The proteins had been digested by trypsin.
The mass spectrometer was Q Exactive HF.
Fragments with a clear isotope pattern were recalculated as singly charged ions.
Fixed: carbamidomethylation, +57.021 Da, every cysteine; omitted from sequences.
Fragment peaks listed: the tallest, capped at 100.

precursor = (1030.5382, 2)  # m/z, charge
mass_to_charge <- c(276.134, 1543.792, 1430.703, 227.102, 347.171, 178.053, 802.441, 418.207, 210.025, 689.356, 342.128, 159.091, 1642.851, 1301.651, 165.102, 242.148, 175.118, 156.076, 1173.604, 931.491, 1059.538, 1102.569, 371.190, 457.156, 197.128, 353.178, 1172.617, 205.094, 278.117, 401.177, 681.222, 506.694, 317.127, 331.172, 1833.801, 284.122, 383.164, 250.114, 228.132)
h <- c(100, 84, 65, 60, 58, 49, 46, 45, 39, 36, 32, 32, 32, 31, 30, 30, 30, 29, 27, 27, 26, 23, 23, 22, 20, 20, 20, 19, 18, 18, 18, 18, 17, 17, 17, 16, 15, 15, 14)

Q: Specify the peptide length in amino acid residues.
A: Peptide length = 18 residues.

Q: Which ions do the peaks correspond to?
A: 175.12 [y1]; 689.36 [y6]; 802.44 [y7]; 931.49 [y8]; 1059.54 [y9]; 1172.62 [y10]; 1301.65 [y11]; 1430.70 [y12]; 1543.79 [y13]; 1642.85 [y14]; 276.13 [b2]; 347.17 [b3]; 418.21 [b4]; 401.18 [b4-NH3]; 242.15 [internal-LQ]; 353.18 [internal-ELQ-H2O]; 371.19 [internal-ELQ]

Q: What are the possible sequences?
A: FQAAVIEELQELSNEALR
Confidence: 0.99

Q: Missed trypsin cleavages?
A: No missed sites.

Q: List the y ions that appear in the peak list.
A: y1, y6, y7, y8, y9, y10, y11, y12, y13 and y14.

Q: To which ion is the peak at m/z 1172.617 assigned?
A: Ion y10 is the peak at m/z 1172.617: the last 10 residues (LQELSNEALR), charge 1+.